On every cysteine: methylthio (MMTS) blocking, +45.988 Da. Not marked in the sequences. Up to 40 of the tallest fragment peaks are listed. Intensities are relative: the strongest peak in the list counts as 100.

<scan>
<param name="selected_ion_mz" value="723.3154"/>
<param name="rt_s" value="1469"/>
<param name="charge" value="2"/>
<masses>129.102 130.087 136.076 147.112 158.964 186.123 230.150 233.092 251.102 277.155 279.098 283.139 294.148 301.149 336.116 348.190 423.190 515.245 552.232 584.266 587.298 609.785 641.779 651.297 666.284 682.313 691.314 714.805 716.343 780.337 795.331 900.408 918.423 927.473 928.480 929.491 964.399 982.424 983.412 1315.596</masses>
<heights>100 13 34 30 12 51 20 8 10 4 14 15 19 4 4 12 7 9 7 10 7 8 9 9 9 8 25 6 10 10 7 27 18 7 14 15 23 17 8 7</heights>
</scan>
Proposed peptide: YDGKW[+15.9949]EVEEM[+15.9949]K
How sure: high, 90%
Calculated monoisotopic mass: 1444.6180 Da
Mass error: -1.2 ppm
Bond coverage: 10 of 10
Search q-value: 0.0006
Source protein: Calnexin (CANX, P27824)
Protein positions: 100-110
Organism: Homo sapiens
Precursor neutral mass: 1444.616 Da
Order taken from the database: none
Assignments:
129.102 y1-H2O
130.087 y1-NH3
136.076 imm. Y
147.112 y1
230.150 y2-CH4SO
251.102 a2
279.098 b2
294.148 y2
301.149 internal-DGK
336.116 b3
423.190 y3
552.232 y4
584.266 y9++
587.298 y5-CH4SO
609.785 y10-CH4SO++
641.779 y10++
651.297 y5
666.284 b5
691.314 precursor-CH4SO++
714.805 precursor-NH3++
716.343 y6-CH4SO
780.337 y6
795.331 b6
918.423 y7-CH4SO
964.399 y7-H2O
982.424 y7

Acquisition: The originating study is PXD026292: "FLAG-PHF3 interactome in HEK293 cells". Material from Homo sapiens was analysed. Sample details: strain: HEK293T; material: cells (anti-FLAG immunoprecipitate); treatment: empty vector control; time: 48 h after transfection; extract: glycine eluate, trypsin digest. Enzyme used for proteolysis: trypsin. Spectra from Q Exactive, fragmentation method HCD.